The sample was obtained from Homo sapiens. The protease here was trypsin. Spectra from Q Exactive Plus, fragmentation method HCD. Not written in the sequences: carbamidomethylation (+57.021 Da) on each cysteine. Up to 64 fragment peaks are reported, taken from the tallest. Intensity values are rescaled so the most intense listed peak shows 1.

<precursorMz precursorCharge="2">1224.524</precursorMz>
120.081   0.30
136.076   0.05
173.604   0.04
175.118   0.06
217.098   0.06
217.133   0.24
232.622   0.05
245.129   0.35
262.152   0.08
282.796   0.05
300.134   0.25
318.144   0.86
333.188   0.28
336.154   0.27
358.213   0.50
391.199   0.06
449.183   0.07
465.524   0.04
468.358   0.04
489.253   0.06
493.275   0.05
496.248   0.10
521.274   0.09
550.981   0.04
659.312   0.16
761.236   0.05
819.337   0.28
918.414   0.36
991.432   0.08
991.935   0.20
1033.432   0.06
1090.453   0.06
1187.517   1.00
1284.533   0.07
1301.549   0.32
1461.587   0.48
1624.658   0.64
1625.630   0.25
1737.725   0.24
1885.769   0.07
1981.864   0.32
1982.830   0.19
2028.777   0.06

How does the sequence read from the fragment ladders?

The neutral mass is 2447.033 Da for the 2+ precursor at m/z 1224.524.

y ladder (C-terminus first), start = water + proton (19.018):
y1 175.118: +156.100 = R
y2 262.152: +87.034 = S
y3 333.188: +71.036 = A
y4 496.248: +163.060 = Y
y5 659.312: +163.064 = Y
y6 819.337: +160.025 = C(+57.02)
y7 918.414: +99.077 = V
y8 1033.432: +115.018 = D
y9 1090.453: +57.021 = G
y10 1187.517: +97.064 = P
y11 1301.549: +114.032 = N
y12 1461.587: +160.038 = C(+57.02)
y13 1624.658: +163.071 = Y
y14 1737.725: +113.067 = L/I
y16 1981.864: +244.139 = perhaps F + P, or L/I + M (order unknown)
From: last y ion; to: whole peptide (MH+); difference: 466.18 = a gap that this step does not resolve

These steps get as far as [466.18][244.139]LYCNPGDVCYYASR, leaving the gaps open. Any L could be I.

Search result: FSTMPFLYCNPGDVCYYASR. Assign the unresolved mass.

FSTM accounts for the 466.18 gap (calc. 466.189).
PF accounts for the 244.139 gap (calc. 244.121).
The whole peptide comes to 2447.038 Da, against 2447.033 measured.

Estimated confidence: 99%
Peak labels: immonium F (120.08); immonium Y (136.08); y1 (175.12); b2-H2O (217.10); y2-NH3 (245.13); y2 (262.15); b3-H2O (318.14); y3 (333.19); b3 (336.15); int(PFL) (358.21); b4-H2O (449.18); int(MPFL) (489.25); y4 (496.25); int(PFLY) (521.27); y5 (659.31); y6 (819.34); y7 (918.41); y16²⁺ (991.43); y8 (1033.43); y9 (1090.45); y10 (1187.52); y11-NH3 (1284.53); y11 (1301.55); y12 (1461.59); y13 (1624.66); y14 (1737.73); y16 (1981.86)